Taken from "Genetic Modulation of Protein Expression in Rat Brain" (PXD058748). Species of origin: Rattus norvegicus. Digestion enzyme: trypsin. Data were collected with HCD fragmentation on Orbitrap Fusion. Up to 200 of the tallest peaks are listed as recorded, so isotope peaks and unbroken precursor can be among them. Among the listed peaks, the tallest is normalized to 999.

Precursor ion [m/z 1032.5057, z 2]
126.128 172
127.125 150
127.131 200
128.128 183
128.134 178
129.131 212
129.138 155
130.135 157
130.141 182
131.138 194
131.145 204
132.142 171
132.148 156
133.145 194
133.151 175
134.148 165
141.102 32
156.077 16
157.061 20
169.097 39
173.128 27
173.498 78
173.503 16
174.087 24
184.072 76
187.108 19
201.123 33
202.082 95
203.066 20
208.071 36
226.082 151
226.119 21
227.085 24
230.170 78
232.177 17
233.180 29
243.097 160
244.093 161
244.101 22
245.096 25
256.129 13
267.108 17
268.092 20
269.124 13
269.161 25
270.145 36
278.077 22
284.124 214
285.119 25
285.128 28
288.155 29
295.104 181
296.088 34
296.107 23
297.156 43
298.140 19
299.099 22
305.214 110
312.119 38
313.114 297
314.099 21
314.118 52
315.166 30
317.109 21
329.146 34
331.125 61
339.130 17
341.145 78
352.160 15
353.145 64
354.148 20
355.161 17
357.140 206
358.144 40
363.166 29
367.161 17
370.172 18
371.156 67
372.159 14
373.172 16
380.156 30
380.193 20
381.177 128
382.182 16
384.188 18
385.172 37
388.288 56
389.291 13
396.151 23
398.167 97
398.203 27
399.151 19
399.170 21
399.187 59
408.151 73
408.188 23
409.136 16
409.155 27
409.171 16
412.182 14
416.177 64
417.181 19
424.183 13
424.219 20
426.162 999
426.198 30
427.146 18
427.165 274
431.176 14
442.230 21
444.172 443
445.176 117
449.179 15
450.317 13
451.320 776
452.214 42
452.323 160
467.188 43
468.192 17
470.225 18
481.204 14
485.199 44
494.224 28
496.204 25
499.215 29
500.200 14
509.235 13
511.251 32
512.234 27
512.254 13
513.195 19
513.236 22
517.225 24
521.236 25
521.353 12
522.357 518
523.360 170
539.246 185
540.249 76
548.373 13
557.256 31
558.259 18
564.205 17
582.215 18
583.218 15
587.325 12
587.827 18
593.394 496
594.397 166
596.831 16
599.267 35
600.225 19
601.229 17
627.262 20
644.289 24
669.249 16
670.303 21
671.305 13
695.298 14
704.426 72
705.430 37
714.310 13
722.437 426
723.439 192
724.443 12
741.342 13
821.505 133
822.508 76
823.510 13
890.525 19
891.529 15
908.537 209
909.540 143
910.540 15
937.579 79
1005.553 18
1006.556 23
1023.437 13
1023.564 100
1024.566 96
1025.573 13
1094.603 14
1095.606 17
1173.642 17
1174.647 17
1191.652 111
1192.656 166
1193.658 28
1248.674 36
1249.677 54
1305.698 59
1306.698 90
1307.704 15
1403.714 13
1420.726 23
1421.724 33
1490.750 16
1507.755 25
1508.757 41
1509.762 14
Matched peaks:
  451.320 y1
  522.357 y2
  593.394 y3
  722.437 y4
  821.505 y5
  908.537 y6
  1023.564 y7
  1094.603 y8
  1191.652 y9
  1248.674 y10
  1305.698 y11
  1420.726 y12
  1507.755 y13
  243.097 b2
  357.140 b3
  444.172 b4
  557.256 b5
  644.289 b6
  704.426 y4-18
  890.525 y6-18
  1005.553 y7-18
  1173.642 y9-18
  587.325 y9-18(2+)
  339.130 b3-18
  426.162 b4-18
  427.146 b4-17
  539.246 b5-18
  627.262 b6-17
  1023.437 b11-18
  329.146 a3
  416.177 a4
  141.102 int. PA-28
  169.097 int. PA
  173.128 int. SL-28
  174.087 int. NS-28
  184.072 int. NS-18
  187.108 int. SV
  201.123 int. SL
  202.082 int. NS
  203.066 int. SD
  226.082 int. EN-18
  226.119 int. GPA
  244.093 int. EN
  270.145 int. SLS-18
  284.124 int. PAD
  288.155 int. SLS
  297.156 int. NSL-18
  313.114 int. ENS-18
  315.166 int. NSL
  317.109 int. SDGG
  331.125 int. ENS
  341.145 int. GPAD
  371.156 int. PADS
  373.172 int. LSDG
  431.176 int. DSVE
  470.225 int. PADSV
  599.267 int. PADSVE
  305.214 cleaved tag
  126.128 tag reporter
  127.125 tag reporter
  127.131 tag reporter
  128.128 tag reporter
  128.134 tag reporter
  129.131 tag reporter
  129.138 tag reporter
  130.135 tag reporter
  130.141 tag reporter
  131.138 tag reporter
  131.145 tag reporter
  132.142 tag reporter
  132.148 tag reporter
  133.145 tag reporter
  133.151 tag reporter
  134.148 tag reporter
  227.085 int. EN-18 isotope
  244.101 b2 isotope
  245.096 int. EN isotope
  285.128 int. PAD isotope
  314.118 int. ENS-18 isotope
  358.144 b3 isotope
  372.159 int. PADS isotope
  417.181 a4 isotope
  427.165 b4-18 isotope
  445.176 b4 isotope
  452.323 y1 isotope
  523.360 y2 isotope
  540.249 b5-18 isotope
  558.259 b5 isotope
  587.827 y9-18(2+) isotope
  594.397 y3 isotope
  705.430 y4-18 isotope
  723.439 y4 isotope
  724.443 y4 2nd isotope
  822.508 y5 isotope
  823.510 y5 2nd isotope
  891.529 y6-18 isotope
  909.540 y6 isotope
  910.540 y6 2nd isotope
  1006.556 y7-18 isotope
  1024.566 y7 isotope
  1025.573 y7 2nd isotope
  1095.606 y8 isotope
  1174.647 y9-18 isotope
  1249.677 y10 isotope
  1306.698 y11 isotope
  1307.704 y11 2nd isotope
  1421.724 y12 isotope
  1508.757 y13 isotope
  1509.762 y13 2nd isotope
Call: [+42.0106]-AENSLSDGGPADSVEAAK[+304.2071] [99%]
Elemental formula: C79[13C]7H139N21[15N]2O35
Error: -0.5 ppm
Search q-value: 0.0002
Measured neutral mass: 2062.997 Da